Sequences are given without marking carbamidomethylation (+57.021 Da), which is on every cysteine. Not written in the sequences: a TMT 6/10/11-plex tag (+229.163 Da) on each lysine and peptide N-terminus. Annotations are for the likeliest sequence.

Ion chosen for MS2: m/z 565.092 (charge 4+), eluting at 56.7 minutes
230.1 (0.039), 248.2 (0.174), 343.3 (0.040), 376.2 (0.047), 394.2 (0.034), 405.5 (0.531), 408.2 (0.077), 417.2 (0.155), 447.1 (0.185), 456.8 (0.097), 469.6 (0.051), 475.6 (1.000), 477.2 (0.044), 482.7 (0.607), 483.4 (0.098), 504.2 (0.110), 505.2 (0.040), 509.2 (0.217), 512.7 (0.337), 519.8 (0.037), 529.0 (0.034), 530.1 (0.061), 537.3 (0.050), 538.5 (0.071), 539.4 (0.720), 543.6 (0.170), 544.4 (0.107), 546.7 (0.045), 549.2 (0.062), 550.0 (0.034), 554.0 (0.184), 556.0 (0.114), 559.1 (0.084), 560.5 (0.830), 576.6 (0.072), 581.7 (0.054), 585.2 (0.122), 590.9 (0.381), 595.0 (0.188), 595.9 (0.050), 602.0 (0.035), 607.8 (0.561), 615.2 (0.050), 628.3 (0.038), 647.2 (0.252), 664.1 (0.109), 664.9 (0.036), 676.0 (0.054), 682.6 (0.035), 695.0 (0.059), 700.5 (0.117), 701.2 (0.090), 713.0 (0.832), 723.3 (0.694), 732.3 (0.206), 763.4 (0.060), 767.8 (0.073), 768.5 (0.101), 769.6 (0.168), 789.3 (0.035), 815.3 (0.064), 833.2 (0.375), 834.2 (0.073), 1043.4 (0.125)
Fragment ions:
  376.2 y1 +K
  447.1 y3^2 +CK
  482.7 y4^2 +A
  539.4 y5^2 +I
  607.8 y6^2 +H
  664.1 y7^2 +L
  713.0 y8^2 +P
  475.6 y8^3
  509.2 y9^3 +T
  585.2 b4
  732.3 b5 +F
  833.2 b6 +T
  417.2 b6^2
  1043.4 b8 +PL
  590.9 b9^2 +H
  647.2 b10^2 +I
  815.3 b6-18
  456.8 b7-18^2
  560.5 prec-18^4
  834.2 b6+i
Rank 1: ALNGFTPLHIACKK
ID confidence: firm, 99%
Modified residues: only the fixed ones | Monoisotopic mass: 2256.3385 Da | Explained intensity: 60% | Measured neutral mass: 2256.339 Da | Stretches of unproven order: A1-G4, C12-K13

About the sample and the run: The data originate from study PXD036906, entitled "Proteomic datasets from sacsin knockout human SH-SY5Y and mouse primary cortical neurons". The sample is from Mus musculus. Cleavage enzyme: trypsin. The spectra were recorded with CID fragmentation. Fragment tolerance: 0.5 m/z.